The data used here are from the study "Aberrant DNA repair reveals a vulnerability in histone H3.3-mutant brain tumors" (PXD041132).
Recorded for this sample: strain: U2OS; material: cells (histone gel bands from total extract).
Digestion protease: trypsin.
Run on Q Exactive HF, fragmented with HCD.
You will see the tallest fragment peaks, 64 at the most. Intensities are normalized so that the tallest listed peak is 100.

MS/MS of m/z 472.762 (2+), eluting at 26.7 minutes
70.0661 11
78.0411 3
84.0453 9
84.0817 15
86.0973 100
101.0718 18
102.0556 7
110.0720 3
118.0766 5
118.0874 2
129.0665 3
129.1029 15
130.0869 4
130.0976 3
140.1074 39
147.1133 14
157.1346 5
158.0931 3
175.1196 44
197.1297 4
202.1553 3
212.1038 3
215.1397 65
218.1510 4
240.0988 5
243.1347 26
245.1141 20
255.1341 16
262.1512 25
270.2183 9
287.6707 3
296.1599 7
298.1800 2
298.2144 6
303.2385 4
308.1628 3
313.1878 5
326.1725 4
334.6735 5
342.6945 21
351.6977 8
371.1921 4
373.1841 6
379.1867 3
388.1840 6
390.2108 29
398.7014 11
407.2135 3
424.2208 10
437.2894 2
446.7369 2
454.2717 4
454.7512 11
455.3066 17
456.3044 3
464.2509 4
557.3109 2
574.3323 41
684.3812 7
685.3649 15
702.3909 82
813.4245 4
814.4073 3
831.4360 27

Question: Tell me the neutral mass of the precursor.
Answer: Subtract 1.00728 from the m/z and multiply the result by 2: 943.509 Da.

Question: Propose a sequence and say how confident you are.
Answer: LEQK[Propionyl]QSR [90%]

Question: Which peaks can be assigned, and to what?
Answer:
84.05: Imm-E-18
86.10: Imm-L/I
101.07: Imm-Q
102.06: Imm-E
158.09: y1-17
175.12: y1
215.14: a2
243.13: b2
262.15: y2
287.67: y4(2+)
313.19: int. QK[Propionyl]
342.69: y5-18(2+)
351.70: y5(2+)
371.19: b3
373.18: y3-17
390.21: y3
407.21: y6-18(2+)
464.25: precursor-17(2+)
557.31: y4-17
574.33: y4
684.38: y5-18
685.36: y5-17
702.39: y5
813.42: y6-18
814.41: y6-17
831.44: y6

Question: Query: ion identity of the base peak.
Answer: At m/z 86.0973: Imm-L/I, corresponding to the immonium ion of leucine or isoleucine.

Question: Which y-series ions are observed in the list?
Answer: y1, y2, y3, y4, y5 and y6.

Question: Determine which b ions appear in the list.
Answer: b2 and b3.